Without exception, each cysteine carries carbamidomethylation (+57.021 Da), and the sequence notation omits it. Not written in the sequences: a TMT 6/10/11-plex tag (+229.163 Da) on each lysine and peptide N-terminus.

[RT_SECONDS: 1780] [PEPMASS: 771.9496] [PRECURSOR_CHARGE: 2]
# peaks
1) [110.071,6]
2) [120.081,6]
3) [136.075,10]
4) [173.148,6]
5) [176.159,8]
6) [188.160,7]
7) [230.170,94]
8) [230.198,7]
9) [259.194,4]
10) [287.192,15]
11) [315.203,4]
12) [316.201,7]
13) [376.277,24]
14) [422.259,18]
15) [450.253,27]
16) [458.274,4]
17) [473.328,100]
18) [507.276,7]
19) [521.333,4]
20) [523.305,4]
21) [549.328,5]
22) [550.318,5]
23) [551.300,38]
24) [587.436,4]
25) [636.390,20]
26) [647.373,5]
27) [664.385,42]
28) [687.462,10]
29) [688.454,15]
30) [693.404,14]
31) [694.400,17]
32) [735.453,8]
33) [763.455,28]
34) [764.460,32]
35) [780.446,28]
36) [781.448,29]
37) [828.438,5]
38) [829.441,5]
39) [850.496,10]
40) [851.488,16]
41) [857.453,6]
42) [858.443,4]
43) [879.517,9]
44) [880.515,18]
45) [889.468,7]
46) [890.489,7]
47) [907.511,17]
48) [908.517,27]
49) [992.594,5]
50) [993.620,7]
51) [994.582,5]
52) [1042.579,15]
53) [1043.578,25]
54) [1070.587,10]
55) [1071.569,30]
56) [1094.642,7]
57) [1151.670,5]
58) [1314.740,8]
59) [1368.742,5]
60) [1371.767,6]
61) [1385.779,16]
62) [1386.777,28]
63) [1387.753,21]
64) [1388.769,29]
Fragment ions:
ion	m/z
y1	376.277
y2	473.328
y3	636.390
y4	693.404
y5	780.446
y6	879.517
y7	992.594
b1	287.192
b2	450.253
b3	551.300
b4	664.385
b5	763.455
b6	850.496
b7	907.511
b8	1070.587
a1	259.194
a2	422.259
a3	523.305
a8	1042.579
Y immonium	136.075
intact tag	230.170
Candidate: GYTLVSGYPK (99%)
Formula: C67[13C]8H117N13[15N]2O19
Monoisotopic mass: 1541.8859 Da
Matched intensity: 53%
Bond coverage: 9 of 9
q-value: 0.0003
Termini: one end was not made by the enzyme
Stretches of unproven order: none

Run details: Material from Homo sapiens was analysed. Sample conditions: material: vitreous humor. Digestion protease: trypsin. These are HCD spectra acquired on Orbitrap Exploris 480.